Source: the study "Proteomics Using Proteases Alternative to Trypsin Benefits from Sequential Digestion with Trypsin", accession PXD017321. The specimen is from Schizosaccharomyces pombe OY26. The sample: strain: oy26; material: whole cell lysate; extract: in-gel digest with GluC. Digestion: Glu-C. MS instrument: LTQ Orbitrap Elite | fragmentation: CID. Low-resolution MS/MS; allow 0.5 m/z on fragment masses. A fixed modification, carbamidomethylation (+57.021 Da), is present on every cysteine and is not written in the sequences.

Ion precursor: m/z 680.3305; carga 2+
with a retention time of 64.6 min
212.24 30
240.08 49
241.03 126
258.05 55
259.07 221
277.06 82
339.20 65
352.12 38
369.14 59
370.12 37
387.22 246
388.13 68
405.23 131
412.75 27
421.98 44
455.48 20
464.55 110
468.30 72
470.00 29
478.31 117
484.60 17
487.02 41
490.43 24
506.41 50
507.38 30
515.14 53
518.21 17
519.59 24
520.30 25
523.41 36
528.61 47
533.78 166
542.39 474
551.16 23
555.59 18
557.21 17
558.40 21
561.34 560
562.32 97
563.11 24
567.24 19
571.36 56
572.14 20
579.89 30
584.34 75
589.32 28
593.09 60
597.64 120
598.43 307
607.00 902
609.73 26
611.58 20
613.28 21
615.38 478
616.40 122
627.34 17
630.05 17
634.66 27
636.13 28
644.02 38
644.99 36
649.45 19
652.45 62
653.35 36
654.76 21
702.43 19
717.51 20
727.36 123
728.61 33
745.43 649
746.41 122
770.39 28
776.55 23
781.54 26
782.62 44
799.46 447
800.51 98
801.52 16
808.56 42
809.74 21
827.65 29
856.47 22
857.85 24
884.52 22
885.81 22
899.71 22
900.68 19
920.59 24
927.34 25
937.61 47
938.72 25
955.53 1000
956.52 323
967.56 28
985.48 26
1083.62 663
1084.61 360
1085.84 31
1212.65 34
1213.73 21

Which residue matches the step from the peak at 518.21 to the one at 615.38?
Subtraction gives 97.17, which matches the residue mass of proline (P) (97.05).

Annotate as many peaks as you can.
277.06  y2
518.21  y4
615.38  y5
799.46  y7
955.53  y8
1084.61  y9
561.34  b5
745.43  b7
1083.62  b10
542.39  b10(2+)
1212.65  b11
607.00  b11(2+)
727.36  b7-H2O
259.07  y2-H2O or b3-NH3
387.22  b4-H2O or y3-H2O
405.23  y3 or b4
478.31  y8(2+) or b9(2+)
562.32  b5 iso1
746.41  b7 iso1
800.51  y7 iso1
956.52  y8 iso1

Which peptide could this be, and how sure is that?
AGFERPSPIQEE
ID confidence: 98%